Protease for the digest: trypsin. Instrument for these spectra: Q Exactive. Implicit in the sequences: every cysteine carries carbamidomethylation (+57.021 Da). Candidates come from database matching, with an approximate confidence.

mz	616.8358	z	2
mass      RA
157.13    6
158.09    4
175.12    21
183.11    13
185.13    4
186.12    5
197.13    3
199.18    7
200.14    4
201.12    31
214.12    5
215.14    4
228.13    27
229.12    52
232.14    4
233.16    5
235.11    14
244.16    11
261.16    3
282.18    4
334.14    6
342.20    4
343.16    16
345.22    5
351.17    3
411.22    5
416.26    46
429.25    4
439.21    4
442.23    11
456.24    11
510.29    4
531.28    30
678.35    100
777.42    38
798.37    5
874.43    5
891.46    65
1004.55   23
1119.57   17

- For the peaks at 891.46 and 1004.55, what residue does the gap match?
  Peak-to-peak difference 113.09; matches leucine or isoleucine (L/I), residue mass 113.08.

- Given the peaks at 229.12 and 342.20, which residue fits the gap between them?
  gap=113.08; residue=leucine or isoleucine (L/I); residue mass=113.08

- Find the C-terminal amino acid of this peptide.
  R, arginine.

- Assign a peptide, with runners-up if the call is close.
  IDINVFDALGR [0.99]

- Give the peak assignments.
  y1 175.12, y2 232.14, y3 345.22, y4 416.26, y5 531.28, y6 678.35, y7 777.42, y8 891.46, y9 1004.55, y10 1119.57, b2 229.12, b3 342.20, b4 456.24, y1-NH3 158.09, y8-NH3 874.43, b4-NH3 439.21, a2 201.12, internal AL-CO 157.13, internal AL 185.13, internal NV-CO 186.12, internal IN-CO 200.14, internal NV 214.12, internal IN 228.13, internal FDA 334.14, internal DIN 343.16, internal DINV 442.23